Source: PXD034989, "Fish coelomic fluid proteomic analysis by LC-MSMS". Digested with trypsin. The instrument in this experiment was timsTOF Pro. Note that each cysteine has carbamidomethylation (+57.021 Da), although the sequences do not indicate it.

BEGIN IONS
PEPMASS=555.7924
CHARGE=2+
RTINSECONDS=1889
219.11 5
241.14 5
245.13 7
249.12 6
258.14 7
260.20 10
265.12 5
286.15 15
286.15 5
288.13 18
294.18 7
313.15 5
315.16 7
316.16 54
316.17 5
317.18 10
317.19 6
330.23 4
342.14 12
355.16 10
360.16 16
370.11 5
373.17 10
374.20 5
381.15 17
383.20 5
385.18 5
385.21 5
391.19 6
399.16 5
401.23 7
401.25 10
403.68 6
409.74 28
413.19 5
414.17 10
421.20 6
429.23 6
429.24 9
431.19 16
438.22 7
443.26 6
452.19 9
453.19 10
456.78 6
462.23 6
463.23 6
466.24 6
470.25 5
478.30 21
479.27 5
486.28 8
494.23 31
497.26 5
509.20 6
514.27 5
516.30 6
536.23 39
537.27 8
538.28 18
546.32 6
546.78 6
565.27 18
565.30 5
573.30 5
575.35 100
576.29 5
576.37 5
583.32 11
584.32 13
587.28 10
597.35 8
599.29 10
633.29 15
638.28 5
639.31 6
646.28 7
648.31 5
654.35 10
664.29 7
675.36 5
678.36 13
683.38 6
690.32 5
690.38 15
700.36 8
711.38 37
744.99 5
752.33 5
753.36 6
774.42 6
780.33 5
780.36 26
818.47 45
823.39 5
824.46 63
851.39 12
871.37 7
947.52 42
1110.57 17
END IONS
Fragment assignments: y2 at 260.20, a2 at 265.12, internal EKD-H2O at 355.16, internal EKD at 373.17, y7-NH3++ at 401.23, y7++ at 409.74, internal PFAL at 429.24, internal DPFA at 431.19, y4 at 478.30, b4 at 536.23, y5 at 575.35, b5 at 633.29, y6 at 690.38, b6 at 780.36, y7 at 818.47, a7 at 823.39, b7 at 851.39, y8 at 947.52, precursor at 1110.57
Matches:
1. YEKDPFALK 0.99
Formula: C53H79N11O15
Calculated monoisotopic mass: 1109.5757 Da
Precursor error: -4.9 ppm
Share of listed intensity explained: 36%
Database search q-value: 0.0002
Neutral mass: 1109.570 Da